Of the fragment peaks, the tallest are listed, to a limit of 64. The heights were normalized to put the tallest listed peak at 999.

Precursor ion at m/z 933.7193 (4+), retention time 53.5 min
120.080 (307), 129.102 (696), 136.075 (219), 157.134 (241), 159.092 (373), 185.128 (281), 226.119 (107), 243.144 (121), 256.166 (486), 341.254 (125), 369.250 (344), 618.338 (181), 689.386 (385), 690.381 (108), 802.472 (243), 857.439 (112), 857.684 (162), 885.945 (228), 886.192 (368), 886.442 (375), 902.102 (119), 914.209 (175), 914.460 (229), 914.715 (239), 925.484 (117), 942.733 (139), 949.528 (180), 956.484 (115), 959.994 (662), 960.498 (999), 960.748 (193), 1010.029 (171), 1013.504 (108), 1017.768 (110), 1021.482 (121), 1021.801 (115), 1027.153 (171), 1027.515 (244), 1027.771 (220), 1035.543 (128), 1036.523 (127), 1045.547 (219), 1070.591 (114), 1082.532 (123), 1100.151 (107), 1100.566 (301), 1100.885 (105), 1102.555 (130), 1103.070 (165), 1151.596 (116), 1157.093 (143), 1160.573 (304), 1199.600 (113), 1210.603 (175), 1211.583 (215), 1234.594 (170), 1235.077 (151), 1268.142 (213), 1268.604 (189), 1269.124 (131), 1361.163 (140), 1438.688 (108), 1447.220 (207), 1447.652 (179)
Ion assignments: 1013.504 (y8); 959.994 (y15++); 1102.555 (y18++); 1210.603 (y20++); 185.128 (b2); 256.166 (b3); 369.250 (b4); 1036.523 (y17-NH3++); 157.134 (a2); 341.254 (a4); 120.080 (F immonium); 136.075 (Y immonium); 159.092 (W immonium); 960.498 (y15++ isotope)
First choice: ALAIITAWGDWNTDDAVPYLFKAWKDESLHER
Probability: 0.90
Modified residues: none
Formula: C173H251N43O50
Precursor error: +1.6 ppm
Bond coverage: 7 of 31
Protein: Uncharacterized protein (Amuc_0126, B2ULS6)
Measured neutral mass: 3730.848 Da

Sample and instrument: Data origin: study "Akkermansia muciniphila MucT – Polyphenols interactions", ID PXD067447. In terms of species, the sample is from Akkermansia muciniphila ATCC BAA-835. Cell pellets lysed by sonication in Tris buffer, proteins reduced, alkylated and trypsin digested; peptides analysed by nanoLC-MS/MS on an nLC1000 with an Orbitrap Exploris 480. Sample details: strain: MucT (ATCC BAA-835); material: cells; medium: basal medium; treatment: vehicle control; time: 12 h. Peptides were produced with trypsin as the protease. How were the spectra acquired? On Orbitrap Exploris 480, using HCD.